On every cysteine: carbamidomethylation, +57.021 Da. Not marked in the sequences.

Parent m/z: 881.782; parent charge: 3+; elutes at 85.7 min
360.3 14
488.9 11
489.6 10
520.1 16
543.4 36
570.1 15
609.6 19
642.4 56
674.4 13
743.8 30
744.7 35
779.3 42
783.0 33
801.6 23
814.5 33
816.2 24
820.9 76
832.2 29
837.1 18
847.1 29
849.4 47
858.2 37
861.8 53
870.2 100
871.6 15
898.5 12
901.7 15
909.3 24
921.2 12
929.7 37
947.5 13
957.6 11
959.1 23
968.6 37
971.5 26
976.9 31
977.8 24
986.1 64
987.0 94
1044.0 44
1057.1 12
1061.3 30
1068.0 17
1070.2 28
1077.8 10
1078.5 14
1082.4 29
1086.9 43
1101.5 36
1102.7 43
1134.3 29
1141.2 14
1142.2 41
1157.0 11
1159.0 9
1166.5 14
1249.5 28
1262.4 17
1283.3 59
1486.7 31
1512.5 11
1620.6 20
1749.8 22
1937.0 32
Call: ALKETEGGCPDTTFIEDAVHVLLK (confidence 90%)
PTMs: only the fixed ones; Calculated mass: 2642.3262 Da; Intensity explained: 28%; Bonds covered: 15 of 23; Species: Homo sapiens; Order taken from the database: L2-K3, E6-G8, P10-D11, F14-I15, V21-L23
Fragment matches:
ion	m/z
b5	543.4
y5	609.6
y11^2	642.4
y13^2	743.8
y7	779.3
y15^2	849.4
y23^3	858.2
y16^2	929.7
b18^2	968.6
b20-H2O^2 or b20-NH3^2	1077.8
b20^2	1086.9
y20^2	1101.5
y21-H2O^2	1157.0
y21^2	1166.5
b23^2	1249.5
b15	1620.6
b16	1749.8

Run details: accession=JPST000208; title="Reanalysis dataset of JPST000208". The sample was taken from Homo sapiens. Sample conditions: material: cultured cells; health: colorectal cancer; mixed cell lines: SW480 (non-metastatic) and SW620 (metastatic). The peptides come from proteins digested with trypsin. MS/MS acquired on LTQ Orbitrap Velos. Expect fragment mass errors of up to 0.5 m/z.